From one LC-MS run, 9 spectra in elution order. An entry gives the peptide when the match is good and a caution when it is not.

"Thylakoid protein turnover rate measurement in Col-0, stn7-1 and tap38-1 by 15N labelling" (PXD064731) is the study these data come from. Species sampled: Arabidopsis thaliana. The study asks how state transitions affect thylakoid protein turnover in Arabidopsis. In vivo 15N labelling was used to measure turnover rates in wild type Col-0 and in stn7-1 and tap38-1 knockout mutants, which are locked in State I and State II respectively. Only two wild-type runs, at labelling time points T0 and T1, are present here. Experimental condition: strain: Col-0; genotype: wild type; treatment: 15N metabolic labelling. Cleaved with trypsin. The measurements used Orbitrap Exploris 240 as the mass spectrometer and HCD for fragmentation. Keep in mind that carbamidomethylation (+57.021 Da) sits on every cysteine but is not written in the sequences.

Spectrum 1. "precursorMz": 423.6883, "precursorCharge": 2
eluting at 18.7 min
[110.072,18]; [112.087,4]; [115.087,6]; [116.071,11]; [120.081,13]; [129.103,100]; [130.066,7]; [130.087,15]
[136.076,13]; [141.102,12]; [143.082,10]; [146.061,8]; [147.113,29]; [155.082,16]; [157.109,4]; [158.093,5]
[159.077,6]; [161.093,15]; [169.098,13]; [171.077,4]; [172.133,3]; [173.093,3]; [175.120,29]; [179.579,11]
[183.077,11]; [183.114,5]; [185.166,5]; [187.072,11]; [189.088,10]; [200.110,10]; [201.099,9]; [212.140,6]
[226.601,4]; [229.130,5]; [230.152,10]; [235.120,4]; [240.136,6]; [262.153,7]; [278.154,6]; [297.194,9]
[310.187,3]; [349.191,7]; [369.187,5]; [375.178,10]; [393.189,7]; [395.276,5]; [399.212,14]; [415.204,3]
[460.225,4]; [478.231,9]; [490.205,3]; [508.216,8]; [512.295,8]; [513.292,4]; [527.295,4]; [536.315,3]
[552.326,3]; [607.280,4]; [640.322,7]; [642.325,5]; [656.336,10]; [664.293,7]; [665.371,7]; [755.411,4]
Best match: (-17.03)-QAGEEAMK (confidence 99%)
PTMs: cyclisation to pyroglutamate on the N-terminus | Theoretical neutral mass: 845.3589 Da | Backbone bonds with an ion: 6 of 7 | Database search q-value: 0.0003
Peaks accounted for: 147.113 -> y1, 278.154 -> y2, 349.191 -> y3, 478.231 -> y4, 607.280 -> y5, 664.293 -> y6, 183.077 -> b2, 129.103 -> y1-H2O, 130.087 -> y1-NH3, 460.225 -> y4-H2O, 155.082 -> a2

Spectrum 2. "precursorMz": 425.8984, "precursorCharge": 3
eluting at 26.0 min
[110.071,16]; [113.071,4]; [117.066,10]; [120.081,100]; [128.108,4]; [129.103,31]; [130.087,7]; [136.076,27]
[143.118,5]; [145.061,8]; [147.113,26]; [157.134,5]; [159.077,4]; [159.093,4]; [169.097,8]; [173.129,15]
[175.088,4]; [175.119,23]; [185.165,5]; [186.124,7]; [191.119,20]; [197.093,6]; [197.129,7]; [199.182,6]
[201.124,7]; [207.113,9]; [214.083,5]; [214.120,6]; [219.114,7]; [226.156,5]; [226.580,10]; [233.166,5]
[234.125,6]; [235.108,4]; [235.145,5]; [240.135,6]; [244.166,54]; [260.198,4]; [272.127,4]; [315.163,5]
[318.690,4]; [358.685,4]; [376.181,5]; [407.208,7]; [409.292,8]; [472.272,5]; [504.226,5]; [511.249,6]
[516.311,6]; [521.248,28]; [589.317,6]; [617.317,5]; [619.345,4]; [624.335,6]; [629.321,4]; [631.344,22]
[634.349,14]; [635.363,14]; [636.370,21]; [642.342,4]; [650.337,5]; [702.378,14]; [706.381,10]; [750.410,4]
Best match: EKAEALLNTMR (confidence 90%)
PTMs: none | Theoretical neutral mass: 1274.6653 Da | Backbone bonds with an ion: 4 of 10 | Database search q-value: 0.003
Peaks accounted for: 175.119 -> y1, 407.208 -> y3, 521.248 -> y4, 642.342 -> b6, 504.226 -> y4-NH3, 617.317 -> y5-NH3, 240.135 -> b2-H2O, 511.249 -> b5-H2O, 624.335 -> b6-H2O

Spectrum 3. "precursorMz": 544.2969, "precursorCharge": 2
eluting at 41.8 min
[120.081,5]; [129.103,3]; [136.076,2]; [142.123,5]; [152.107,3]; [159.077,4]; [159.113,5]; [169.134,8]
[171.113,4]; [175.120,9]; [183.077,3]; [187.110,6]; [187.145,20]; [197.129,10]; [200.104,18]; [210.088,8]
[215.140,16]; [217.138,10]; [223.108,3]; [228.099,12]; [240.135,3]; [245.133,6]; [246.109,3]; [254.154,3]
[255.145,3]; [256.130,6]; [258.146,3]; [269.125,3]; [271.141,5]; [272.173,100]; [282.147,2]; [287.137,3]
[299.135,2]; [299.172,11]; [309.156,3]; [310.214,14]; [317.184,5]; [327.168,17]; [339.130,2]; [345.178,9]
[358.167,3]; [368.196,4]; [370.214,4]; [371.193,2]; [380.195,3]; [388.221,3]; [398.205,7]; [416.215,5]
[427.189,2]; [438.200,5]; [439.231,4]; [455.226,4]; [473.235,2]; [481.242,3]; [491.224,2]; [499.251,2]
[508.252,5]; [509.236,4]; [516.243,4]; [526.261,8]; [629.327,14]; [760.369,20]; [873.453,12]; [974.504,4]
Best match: LTIMIEDPR (confidence 99%)
PTMs: none | Theoretical neutral mass: 1086.5743 Da | Backbone bonds with an ion: 7 of 8 | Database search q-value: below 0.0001
Peaks accounted for: 175.120 -> y1, 272.173 -> y2, 516.243 -> y4, 629.327 -> y5, 760.369 -> y6, 873.453 -> y7, 974.504 -> y8, 215.140 -> b2, 255.145 -> y2-NH3, 197.129 -> b2-H2O, 310.214 -> b3-H2O, 187.145 -> a2, 217.138 -> int. IM-CO, 245.133 -> int. IM

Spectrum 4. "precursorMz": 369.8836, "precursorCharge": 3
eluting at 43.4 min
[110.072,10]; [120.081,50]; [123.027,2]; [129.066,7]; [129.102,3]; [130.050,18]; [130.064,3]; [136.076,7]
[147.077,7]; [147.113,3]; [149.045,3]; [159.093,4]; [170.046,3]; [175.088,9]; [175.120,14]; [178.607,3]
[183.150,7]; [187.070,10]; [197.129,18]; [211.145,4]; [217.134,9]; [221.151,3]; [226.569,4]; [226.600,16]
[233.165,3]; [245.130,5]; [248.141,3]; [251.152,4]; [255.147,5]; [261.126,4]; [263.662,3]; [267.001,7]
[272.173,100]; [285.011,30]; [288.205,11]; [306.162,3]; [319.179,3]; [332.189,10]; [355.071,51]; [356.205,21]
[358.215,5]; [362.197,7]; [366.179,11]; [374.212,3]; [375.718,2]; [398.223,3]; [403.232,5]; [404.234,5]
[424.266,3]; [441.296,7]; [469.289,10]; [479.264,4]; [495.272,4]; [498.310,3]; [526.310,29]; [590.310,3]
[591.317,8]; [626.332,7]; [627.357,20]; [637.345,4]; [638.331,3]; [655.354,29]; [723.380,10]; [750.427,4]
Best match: LPFLHLDPR (confidence 95%)
PTMs: none | Theoretical neutral mass: 1106.6237 Da | Backbone bonds with an ion: 6 of 8 | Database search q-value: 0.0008
Peaks accounted for: 175.120 -> y1, 272.173 -> y2, 637.345 -> y5, 319.179 -> y5²⁺, 750.427 -> y6, 375.718 -> y6²⁺, 332.189 -> y8³⁺, 211.145 -> b2, 358.215 -> b3, 255.147 -> y2-NH3, 183.150 -> a2, 366.179 -> int. HLD, 398.223 -> int. FLH, 479.264 -> int. LHLD, 495.272 -> int. PFLH, 110.072 -> imm(H), 120.081 -> imm(F)

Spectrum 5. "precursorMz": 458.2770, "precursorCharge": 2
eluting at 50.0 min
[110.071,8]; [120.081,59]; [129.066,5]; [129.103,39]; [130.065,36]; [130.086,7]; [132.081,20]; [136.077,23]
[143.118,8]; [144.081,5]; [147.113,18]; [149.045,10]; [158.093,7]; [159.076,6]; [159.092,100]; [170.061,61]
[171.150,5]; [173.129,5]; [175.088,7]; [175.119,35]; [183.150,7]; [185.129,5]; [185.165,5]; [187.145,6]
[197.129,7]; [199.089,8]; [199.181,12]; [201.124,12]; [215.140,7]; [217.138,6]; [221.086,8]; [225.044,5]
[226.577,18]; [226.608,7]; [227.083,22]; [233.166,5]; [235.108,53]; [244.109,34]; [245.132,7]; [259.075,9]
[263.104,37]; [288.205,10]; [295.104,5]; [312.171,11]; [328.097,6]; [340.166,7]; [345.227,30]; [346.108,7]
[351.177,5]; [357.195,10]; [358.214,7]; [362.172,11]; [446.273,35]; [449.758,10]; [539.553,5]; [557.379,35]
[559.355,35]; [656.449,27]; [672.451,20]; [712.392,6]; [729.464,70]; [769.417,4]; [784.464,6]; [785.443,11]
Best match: WGLITGLR (confidence 99%)
PTMs: none | Theoretical neutral mass: 914.5338 Da | Backbone bonds with an ion: 7 of 7 | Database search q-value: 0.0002
Peaks accounted for: 175.119 -> y1, 288.205 -> y2, 345.227 -> y3, 446.273 -> y4, 559.355 -> y5, 672.451 -> y6, 729.464 -> y7, 244.109 -> b2, 357.195 -> b3, 158.093 -> y1-NH3, 449.758 -> precursor-NH3²⁺, 159.092 -> imm(W)

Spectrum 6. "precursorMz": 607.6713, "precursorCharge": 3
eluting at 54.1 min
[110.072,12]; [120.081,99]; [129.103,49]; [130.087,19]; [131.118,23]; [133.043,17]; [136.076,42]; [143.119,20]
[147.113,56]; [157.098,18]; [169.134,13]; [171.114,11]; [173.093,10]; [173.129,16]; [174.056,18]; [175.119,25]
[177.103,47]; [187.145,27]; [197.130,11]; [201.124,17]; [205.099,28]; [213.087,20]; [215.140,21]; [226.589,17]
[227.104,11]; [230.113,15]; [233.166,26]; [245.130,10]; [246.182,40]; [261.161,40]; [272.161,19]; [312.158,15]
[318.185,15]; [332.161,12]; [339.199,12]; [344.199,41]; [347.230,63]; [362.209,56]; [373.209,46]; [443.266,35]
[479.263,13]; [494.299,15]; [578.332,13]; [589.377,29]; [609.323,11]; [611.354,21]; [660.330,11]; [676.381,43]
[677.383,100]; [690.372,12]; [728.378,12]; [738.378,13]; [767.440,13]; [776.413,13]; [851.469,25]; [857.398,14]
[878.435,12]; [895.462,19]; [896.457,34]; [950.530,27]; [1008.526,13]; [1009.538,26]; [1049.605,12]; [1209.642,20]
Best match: VGITAGLCVVIEHVPEK (confidence 99%)
PTMs: only the fixed ones | Theoretical neutral mass: 1819.9866 Da | Backbone bonds with an ion: 10 of 16 | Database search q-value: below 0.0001
Peaks accounted for: 147.113 -> y1, 373.209 -> y3, 738.378 -> y6, 851.469 -> y7, 950.530 -> y8, 1049.605 -> y9, 1209.642 -> y10, 690.372 -> y12²⁺, 776.413 -> y14²⁺, 157.098 -> b2, 130.087 -> y1-NH3, 129.103 -> a2, 110.072 -> imm(H), 133.043 -> imm(C(cam))

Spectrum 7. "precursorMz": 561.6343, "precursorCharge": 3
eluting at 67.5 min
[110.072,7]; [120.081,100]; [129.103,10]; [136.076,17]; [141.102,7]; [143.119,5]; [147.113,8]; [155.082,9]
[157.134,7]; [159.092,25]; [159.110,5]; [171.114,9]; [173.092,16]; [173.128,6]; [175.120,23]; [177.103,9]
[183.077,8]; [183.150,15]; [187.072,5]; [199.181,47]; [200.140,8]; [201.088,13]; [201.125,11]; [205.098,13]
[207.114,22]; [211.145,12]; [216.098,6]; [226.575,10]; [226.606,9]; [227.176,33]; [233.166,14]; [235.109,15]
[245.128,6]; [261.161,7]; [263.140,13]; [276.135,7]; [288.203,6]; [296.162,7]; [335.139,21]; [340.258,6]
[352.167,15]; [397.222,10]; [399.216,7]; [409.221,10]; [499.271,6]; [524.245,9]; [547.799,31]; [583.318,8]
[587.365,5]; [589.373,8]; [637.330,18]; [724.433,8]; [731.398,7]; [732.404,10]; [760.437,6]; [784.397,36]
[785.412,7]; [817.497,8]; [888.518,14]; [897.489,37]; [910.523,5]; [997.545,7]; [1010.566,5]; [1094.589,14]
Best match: EALGFAPSWHLWLR (confidence 99%)
PTMs: none | Theoretical neutral mass: 1681.8729 Da | Backbone bonds with an ion: 8 of 13 | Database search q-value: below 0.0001
Peaks accounted for: 175.120 -> y1, 288.203 -> y2, 587.365 -> y4, 724.433 -> y5, 997.545 -> y7, 499.271 -> y7²⁺, 1094.589 -> y8, 547.799 -> y8²⁺, 583.318 -> y9²⁺, 201.088 -> b2, 183.077 -> b2-H2O, 296.162 -> b3-H2O, 173.092 -> a2, 276.135 -> int. GFA, 110.072 -> imm(H), 120.081 -> imm(F), 159.092 -> imm(W)
Probably co-isolated: LLLFLDAYR (2+, m/z 562.33): 227.176 -> b2, 340.258 -> b3, 409.221 -> y3, 524.245 -> y4, 637.330 -> y5, 784.397 -> y6, 897.489 -> y7, 1010.566 -> y8

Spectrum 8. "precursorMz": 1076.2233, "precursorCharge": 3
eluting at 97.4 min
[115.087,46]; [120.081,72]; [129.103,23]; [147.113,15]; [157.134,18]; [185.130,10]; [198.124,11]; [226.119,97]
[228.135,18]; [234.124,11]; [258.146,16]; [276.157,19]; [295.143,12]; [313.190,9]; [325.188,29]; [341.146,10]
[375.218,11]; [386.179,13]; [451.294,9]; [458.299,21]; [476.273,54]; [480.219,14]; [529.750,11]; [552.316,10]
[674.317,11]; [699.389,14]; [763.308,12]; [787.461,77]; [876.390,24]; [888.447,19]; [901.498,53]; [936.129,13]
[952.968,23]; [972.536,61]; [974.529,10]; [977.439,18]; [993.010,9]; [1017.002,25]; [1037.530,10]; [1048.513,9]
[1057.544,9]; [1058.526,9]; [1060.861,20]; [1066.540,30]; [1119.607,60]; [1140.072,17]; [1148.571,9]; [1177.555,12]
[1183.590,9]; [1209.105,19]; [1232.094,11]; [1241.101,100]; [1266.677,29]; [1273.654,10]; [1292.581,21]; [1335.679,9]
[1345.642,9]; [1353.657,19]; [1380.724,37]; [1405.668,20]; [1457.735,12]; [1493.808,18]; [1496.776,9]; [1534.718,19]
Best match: AIQPFGAFVDFGAFTDGLVHVSQLSDNFVK (confidence 60%)
Peaks accounted for: 147.113 -> y1, 1037.530 -> y9, 1273.654 -> y11, 1148.571 -> y21²⁺, 1335.679 -> y25²⁺, 1457.735 -> y27²⁺, 185.130 -> b2, 313.190 -> b3, 129.103 -> y1-H2O, 1140.072 -> y21-NH3²⁺, 157.134 -> a2, 120.081 -> imm(F)
Probably co-isolated: RNDTM(+15.99)ELTVTDIEKLEQVFSDPQVLNFFANPTITVEK (4+, m/z 1075.30): 276.157 -> y2, 386.179 -> b3, 476.273 -> y4, 763.308 -> b6, 787.461 -> y7, 876.390 -> b7, 901.498 -> y8, 972.536 -> y9, 977.439 -> b8, 1119.607 -> y10, 1177.555 -> b10, 1266.677 -> y11, 1292.581 -> b11, 1380.724 -> y12, 1405.668 -> b12, 1493.808 -> y13, 1534.718 -> b13

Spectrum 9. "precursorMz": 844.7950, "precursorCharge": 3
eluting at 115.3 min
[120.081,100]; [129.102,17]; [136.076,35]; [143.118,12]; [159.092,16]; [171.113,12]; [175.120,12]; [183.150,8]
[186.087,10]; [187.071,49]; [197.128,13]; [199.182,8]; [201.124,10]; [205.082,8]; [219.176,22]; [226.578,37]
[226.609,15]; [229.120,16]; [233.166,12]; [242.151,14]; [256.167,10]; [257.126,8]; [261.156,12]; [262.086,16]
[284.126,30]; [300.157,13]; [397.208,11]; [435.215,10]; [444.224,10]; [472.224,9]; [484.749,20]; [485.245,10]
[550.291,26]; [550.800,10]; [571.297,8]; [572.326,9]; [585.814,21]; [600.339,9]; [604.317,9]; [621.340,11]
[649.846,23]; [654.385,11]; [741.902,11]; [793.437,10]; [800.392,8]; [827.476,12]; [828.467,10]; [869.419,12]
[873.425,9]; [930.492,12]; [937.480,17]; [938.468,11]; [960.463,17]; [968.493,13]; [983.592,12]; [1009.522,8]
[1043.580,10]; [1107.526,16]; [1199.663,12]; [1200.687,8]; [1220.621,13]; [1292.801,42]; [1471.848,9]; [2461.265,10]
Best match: LPVISSGFELVGILFSTWFTYR (confidence 90%)
PTMs: none | Theoretical neutral mass: 2531.3464 Da | Backbone bonds with an ion: 10 of 21 | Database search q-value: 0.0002
Peaks accounted for: 175.120 -> y1, 873.425 -> y6, 960.463 -> y7, 1107.526 -> y8, 1220.621 -> y9, 968.493 -> y16²⁺, 654.385 -> b7, 930.492 -> b9, 1043.580 -> b10, 1199.663 -> b12, 472.224 -> y7-NH3²⁺, 793.437 -> y13-NH3²⁺, 183.150 -> a2, 120.081 -> imm(F), 136.076 -> imm(Y), 159.092 -> imm(W)